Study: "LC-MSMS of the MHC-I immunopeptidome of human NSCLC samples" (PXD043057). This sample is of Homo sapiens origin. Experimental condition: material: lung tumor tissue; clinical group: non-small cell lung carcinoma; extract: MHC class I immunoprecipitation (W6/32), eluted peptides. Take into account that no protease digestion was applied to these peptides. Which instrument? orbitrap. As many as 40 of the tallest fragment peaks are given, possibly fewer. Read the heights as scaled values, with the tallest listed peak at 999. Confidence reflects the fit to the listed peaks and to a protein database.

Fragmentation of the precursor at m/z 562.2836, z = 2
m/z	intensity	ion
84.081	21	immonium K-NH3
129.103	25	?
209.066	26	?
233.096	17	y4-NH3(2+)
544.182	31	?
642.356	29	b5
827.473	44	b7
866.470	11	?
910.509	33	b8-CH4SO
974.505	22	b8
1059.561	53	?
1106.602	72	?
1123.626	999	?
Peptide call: KRLEDGKM[+15.9949]M
Probability: 85%
Competing matches: KRLEDGKMM[+15.9949] 5%
Positional isomers that this scan does not fully resolve.
Chemical formula: C45H82N14O15S2
Monoisotopic mass: 1122.5526 Da
Precursor error: +0.1 ppm
Cleavages seen: 3 of 8
Order not fixed by the main ion series: K1-D5, G6-K7